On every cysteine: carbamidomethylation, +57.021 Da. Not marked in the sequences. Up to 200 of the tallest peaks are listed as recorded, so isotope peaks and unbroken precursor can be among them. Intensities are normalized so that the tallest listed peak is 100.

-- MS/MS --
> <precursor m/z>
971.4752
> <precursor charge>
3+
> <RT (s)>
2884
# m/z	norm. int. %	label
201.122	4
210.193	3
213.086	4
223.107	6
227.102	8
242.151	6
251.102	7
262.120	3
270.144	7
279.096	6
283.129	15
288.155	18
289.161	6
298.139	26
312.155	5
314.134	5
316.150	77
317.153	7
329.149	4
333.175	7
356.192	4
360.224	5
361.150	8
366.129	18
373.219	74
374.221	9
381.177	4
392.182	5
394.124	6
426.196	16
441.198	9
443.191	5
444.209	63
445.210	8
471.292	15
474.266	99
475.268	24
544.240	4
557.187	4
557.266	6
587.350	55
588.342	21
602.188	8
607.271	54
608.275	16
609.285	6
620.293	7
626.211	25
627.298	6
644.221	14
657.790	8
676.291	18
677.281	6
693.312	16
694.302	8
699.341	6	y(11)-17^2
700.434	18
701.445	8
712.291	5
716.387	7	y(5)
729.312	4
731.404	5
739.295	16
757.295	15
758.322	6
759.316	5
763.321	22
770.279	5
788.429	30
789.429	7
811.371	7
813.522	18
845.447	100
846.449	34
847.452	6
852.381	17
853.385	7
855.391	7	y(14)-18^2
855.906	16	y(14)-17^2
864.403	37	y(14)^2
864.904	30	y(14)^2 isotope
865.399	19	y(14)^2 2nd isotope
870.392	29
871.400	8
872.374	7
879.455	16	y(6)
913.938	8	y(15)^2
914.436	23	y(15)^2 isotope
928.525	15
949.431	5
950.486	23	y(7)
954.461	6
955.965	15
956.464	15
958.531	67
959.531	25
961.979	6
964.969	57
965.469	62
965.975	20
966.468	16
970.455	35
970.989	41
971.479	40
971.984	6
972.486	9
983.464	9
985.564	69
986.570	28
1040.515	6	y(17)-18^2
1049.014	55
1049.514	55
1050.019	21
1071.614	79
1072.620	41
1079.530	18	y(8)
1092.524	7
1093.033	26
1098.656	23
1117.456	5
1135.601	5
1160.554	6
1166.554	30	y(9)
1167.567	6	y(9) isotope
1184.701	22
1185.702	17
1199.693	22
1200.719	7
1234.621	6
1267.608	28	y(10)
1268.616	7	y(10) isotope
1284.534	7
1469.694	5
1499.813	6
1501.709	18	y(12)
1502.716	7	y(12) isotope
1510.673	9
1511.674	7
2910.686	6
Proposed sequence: QWGVFVPRDVPESFTSEAYQWLNR picked at isotope +1 (confidence 0.70); else Q(deam)WGVFVPRDVPESFTSEAYQWLNR (confidence 0.20)
The extra dalton could be deamidation or an isotope peak.
Taxon: Homo sapiens; Neutral mass: 2911.404 Da (M+1 peak)

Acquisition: Derived from Homo sapiens. The sample: run type: fraction series; strain: MHCC97H; material: cells; health: hepatocellular carcinoma; method: Q Exactive, data-dependent LC-MS/MS; fraction: fraction 8. Fragmentation type: HCD.